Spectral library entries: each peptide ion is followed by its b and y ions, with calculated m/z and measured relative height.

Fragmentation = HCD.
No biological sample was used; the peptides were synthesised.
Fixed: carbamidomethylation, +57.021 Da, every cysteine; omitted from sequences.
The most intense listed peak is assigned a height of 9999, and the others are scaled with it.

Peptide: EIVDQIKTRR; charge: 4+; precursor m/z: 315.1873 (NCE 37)
m_z = 175.119, rel = 9999, ion = y1
m_z = 216.638, rel = 800, ion = y3²⁺
m_z = 280.685, rel = 3601, ion = y4²⁺
m_z = 331.220, rel = 500, ion = y2
m_z = 337.227, rel = 3200, ion = y5²⁺
m_z = 401.256, rel = 6098, ion = y6²⁺
m_z = 432.268, rel = 1200, ion = y3
m_z = 458.770, rel = 7699, ion = y7²⁺
m_z = 508.304, rel = 500, ion = y8²⁺
m_z = 560.363, rel = 1800, ion = y4
m_z = 673.447, rel = 500, ion = y5

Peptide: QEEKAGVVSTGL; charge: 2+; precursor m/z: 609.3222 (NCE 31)
m_z = 132.102, rel = 4299, ion = y1
m_z = 189.123, rel = 9999, ion = y2
m_z = 258.108, rel = 1800, ion = b2
m_z = 290.171, rel = 7699, ion = y3
m_z = 377.203, rel = 4199, ion = y4
m_z = 476.271, rel = 1999, ion = y5
m_z = 515.246, rel = 800, ion = b4
m_z = 543.775, rel = 1200, ion = b11²⁺
m_z = 742.373, rel = 2400, ion = b7
m_z = 831.493, rel = 900, ion = y9
m_z = 841.441, rel = 2900, ion = b8
m_z = 928.473, rel = 2199, ion = b9
m_z = 960.536, rel = 1700, ion = y10
m_z = 1029.521, rel = 1000, ion = b10
m_z = 1086.543, rel = 900, ion = b11
m_z = 1089.579, rel = 600, ion = y11

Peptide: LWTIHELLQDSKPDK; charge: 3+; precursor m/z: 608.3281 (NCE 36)
m_z = 147.113, rel = 2300, ion = y1
m_z = 262.140, rel = 1500, ion = y2
m_z = 287.663, rel = 300, ion = y5²⁺
m_z = 300.171, rel = 2300, ion = b2
m_z = 345.177, rel = 300, ion = y6²⁺
m_z = 359.193, rel = 9999, ion = y3
m_z = 390.706, rel = 600, ion = b6²⁺
m_z = 401.218, rel = 500, ion = b3
m_z = 465.748, rel = 200, ion = y8²⁺
m_z = 487.287, rel = 800, ion = y4
m_z = 574.320, rel = 2500, ion = y5
m_z = 651.361, rel = 400, ion = b5
m_z = 655.341, rel = 3701, ion = y11²⁺
m_z = 689.346, rel = 2300, ion = y6
m_z = 711.883, rel = 400, ion = y12²⁺
m_z = 762.407, rel = 1700, ion = y13²⁺
m_z = 780.404, rel = 1700, ion = b6
m_z = 817.405, rel = 1300, ion = y7
m_z = 855.446, rel = 800, ion = y14²⁺
m_z = 893.488, rel = 1600, ion = b7
m_z = 930.489, rel = 1800, ion = y8
m_z = 1006.572, rel = 500, ion = b8
m_z = 1043.573, rel = 1600, ion = y9
m_z = 1172.616, rel = 1600, ion = y10
m_z = 1309.675, rel = 800, ion = y11

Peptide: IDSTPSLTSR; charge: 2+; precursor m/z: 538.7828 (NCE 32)
m_z = 175.119, rel = 500, ion = y1
m_z = 229.118, rel = 3300, ion = b2
m_z = 262.151, rel = 200, ion = y2
m_z = 316.150, rel = 800, ion = b3
m_z = 330.687, rel = 1700, ion = y6²⁺
m_z = 363.199, rel = 800, ion = y3
m_z = 381.211, rel = 200, ion = y7²⁺
m_z = 476.283, rel = 500, ion = y4
m_z = 563.315, rel = 900, ion = y5
m_z = 660.367, rel = 9999, ion = y6
m_z = 761.415, rel = 1100, ion = y7
m_z = 848.447, rel = 5000, ion = y8
m_z = 963.474, rel = 3300, ion = y9

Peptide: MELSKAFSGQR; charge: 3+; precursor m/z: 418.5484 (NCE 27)
m_z = 175.119, rel = 800, ion = y1
m_z = 224.119, rel = 200, ion = y4²⁺
m_z = 261.090, rel = 4199, ion = b2
m_z = 297.653, rel = 300, ion = y5²⁺
m_z = 303.178, rel = 300, ion = y2
m_z = 360.199, rel = 1800, ion = y3
m_z = 374.174, rel = 200, ion = b3
m_z = 397.219, rel = 3999, ion = y7²⁺
m_z = 440.735, rel = 6601, ion = y8²⁺
m_z = 447.231, rel = 5497, ion = y4
m_z = 461.206, rel = 100, ion = b4
m_z = 497.277, rel = 9398, ion = y9²⁺
m_z = 561.799, rel = 9799, ion = y10²⁺
m_z = 589.301, rel = 400, ion = b5
m_z = 594.299, rel = 7001, ion = y5
m_z = 660.339, rel = 300, ion = b6
m_z = 665.337, rel = 9999, ion = y6
m_z = 793.432, rel = 1400, ion = y7
m_z = 880.464, rel = 2099, ion = y8